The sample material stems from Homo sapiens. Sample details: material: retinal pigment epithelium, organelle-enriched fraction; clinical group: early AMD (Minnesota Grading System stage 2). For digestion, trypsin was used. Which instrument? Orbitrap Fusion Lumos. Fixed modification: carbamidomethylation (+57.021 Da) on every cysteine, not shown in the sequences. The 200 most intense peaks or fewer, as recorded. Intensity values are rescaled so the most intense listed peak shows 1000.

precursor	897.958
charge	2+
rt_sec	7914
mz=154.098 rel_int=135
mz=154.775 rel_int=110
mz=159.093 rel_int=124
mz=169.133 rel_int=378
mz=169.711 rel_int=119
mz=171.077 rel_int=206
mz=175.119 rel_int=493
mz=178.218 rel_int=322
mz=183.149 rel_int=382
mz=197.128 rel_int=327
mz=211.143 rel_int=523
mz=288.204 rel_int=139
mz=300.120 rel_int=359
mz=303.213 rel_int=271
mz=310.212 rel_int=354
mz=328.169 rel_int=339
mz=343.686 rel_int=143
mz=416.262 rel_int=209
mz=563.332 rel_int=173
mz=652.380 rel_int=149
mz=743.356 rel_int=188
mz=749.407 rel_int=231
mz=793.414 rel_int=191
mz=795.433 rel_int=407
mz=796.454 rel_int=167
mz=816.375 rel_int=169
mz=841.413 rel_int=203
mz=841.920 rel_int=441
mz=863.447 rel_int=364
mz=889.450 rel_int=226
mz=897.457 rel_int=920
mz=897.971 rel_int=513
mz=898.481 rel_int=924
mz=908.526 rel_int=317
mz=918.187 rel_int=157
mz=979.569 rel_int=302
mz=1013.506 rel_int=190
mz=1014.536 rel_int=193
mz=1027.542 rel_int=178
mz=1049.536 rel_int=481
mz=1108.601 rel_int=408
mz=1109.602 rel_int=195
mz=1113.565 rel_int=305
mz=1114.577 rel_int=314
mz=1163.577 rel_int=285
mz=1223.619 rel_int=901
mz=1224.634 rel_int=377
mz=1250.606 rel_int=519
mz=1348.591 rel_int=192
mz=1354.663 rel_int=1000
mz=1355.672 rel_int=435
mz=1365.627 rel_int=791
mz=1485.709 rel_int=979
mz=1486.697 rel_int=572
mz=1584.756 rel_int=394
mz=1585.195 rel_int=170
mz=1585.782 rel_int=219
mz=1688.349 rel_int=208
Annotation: 175.119 y1+ +R, 303.213 y2+ +K, 795.433 y6+, 908.526 y7+ +L, 979.569 y8+ +A, 1108.601 y9+ +E, 1223.619 y10+ +D, 1354.663 y11+ +M, 1485.709 y12+ +M, 743.356 y12++, 1584.756 y13+ +V, 841.413 y14++ +P, 211.143 b2+ +LP, 310.212 b3+ +V, 816.375 b7+, 183.149 a2+, 889.450 precursor-NH3++, 169.133 internal PV-CO, 197.128 internal PV, 328.169 internal PVM, 1109.602 y9+ isotope, 1355.672 y11+ isotope
Peptide matches:
- LPVMMDEALSYLEKR 0.99
Modifications: none; Cleavages seen: 11 of 14; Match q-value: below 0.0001; Organism: Homo sapiens; Precursor neutral mass: 1793.901 Da